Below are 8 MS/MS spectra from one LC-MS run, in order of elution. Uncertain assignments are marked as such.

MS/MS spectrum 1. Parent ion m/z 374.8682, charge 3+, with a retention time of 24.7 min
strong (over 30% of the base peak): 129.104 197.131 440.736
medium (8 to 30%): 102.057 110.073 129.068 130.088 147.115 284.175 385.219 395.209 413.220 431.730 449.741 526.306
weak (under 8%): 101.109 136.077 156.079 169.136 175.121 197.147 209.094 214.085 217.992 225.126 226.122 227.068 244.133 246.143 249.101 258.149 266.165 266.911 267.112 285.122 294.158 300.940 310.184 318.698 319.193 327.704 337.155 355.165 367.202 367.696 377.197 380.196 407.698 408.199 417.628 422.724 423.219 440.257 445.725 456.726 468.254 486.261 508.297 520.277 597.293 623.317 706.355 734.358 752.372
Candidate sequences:
#1 QNGIIEYASK	75%
#2 anything else	25%
Assignments: immonium K 101.109; immonium E 102.057; y1-H2O 129.104; y1-NH3 130.088; immonium Y 136.077; y1 147.115; b4-H2O 395.209; b4 413.220; y4 468.254; b5-H2O 508.297; b5 526.306; y5 597.293

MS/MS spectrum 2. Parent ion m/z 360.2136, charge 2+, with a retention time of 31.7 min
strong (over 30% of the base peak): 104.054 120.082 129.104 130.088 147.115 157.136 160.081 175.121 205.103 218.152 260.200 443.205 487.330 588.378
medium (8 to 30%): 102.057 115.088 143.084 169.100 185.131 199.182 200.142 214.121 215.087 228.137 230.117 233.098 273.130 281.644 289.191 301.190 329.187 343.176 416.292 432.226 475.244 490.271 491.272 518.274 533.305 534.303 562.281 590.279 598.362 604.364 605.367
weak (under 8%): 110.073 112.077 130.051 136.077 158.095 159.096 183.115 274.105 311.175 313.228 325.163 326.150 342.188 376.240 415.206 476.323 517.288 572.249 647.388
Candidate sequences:
#1 MTAGVIK	90%
Theoretical neutral mass: 718.4047 Da | Cleavages seen: 5 of 6
Assignments: immonium M 104.054; y1-H2O 129.104; y1-NH3 130.088; y1 147.115; a2 205.103; b2-H2O 215.087; int AGV 228.137; int TAG 230.117; b2 233.098; y2 260.200; int TAGV 329.187; y4 416.292; y5 487.330; y6 588.378

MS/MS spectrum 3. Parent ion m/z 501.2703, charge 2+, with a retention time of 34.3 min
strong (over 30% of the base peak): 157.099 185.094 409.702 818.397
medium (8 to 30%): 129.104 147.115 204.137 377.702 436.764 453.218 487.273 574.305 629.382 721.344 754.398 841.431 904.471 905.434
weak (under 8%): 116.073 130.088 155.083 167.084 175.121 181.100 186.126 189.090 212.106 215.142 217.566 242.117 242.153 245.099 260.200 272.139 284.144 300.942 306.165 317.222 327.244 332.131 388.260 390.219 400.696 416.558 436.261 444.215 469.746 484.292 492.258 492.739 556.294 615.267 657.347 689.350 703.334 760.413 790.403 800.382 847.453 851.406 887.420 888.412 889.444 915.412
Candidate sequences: not identified

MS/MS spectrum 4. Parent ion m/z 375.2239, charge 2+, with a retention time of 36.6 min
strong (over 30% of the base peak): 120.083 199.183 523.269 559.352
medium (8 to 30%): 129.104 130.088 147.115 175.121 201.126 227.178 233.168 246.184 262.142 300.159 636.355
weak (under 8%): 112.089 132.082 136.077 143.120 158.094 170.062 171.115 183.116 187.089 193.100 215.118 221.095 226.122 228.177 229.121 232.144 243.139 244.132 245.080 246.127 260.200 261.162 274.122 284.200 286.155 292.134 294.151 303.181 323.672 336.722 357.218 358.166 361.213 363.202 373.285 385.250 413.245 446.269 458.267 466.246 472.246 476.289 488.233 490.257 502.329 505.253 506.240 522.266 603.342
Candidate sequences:
#1 LLGYAGR	95%
Theoretical neutral mass: 748.4232 Da | Cleavages seen: 6 of 6
Assignments: immonium R-NH3 112.089; immonium Y 136.077; int LG-CO 143.120; y1-NH3 158.094; int LG 171.115; y1 175.121; int GY-CO 193.100; a2 199.183; y2-NH3 215.118; int GY 221.095; b2 227.178; y2 232.144; b3 284.200; y3-NH3 286.155; int GYA 292.134; y3 303.181; y4 466.246; y5-NH3 506.240; y5 523.269; y6 636.355

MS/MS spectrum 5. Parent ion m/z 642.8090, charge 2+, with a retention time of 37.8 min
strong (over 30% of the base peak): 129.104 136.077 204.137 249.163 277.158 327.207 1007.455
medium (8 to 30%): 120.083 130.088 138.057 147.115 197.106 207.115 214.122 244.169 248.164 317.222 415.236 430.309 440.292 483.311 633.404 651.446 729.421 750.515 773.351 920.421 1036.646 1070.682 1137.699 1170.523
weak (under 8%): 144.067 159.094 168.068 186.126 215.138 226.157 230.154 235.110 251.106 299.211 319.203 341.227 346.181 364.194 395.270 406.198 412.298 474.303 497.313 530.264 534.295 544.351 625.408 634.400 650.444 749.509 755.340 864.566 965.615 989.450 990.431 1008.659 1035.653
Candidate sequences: unassigned

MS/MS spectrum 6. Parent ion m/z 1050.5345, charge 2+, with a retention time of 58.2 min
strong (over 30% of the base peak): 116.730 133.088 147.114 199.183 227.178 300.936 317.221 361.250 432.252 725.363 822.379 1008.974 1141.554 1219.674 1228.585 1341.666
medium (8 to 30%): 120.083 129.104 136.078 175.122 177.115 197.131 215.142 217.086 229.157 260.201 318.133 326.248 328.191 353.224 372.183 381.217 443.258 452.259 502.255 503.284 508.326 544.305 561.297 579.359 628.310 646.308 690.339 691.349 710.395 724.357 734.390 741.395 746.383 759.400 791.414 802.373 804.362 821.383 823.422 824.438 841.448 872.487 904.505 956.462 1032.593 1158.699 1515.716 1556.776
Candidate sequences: not identified

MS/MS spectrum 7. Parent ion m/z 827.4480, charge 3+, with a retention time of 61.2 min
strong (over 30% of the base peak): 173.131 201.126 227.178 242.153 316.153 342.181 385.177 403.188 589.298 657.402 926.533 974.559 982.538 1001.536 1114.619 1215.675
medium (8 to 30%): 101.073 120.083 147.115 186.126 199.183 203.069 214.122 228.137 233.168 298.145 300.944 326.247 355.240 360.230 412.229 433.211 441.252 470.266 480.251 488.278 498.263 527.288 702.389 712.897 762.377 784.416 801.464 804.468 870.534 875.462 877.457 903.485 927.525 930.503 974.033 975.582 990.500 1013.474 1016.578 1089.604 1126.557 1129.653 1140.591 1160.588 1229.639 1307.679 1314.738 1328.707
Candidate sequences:
#1 IQLILSDLDETLLNDDGSIHQK	70%
#2 anything else	30%
Assignments: immonium Q 101.073; y1 147.115; b2 242.153; b3 355.240; y3 412.229; y7 784.416; y9 1013.474; y10 1126.557

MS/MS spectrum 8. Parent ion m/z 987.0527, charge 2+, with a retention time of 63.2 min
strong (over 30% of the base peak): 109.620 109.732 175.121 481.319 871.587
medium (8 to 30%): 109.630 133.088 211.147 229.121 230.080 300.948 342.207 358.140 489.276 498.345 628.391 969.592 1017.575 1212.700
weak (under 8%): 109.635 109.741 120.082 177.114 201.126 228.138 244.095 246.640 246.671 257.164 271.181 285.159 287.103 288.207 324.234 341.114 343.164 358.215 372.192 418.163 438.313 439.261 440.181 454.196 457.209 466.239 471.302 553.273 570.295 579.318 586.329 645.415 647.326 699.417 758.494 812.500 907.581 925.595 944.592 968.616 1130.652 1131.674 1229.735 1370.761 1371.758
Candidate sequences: unknown

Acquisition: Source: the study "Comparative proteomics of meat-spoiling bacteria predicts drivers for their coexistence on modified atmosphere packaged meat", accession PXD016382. Experimental condition: material: bacterial cells; medium: meat simulation medium; time: exponential growth phase. The proteins were cleaved with trypsin. The fragmentation method was HCD, and the measurements were made on Q Exactive HF-X.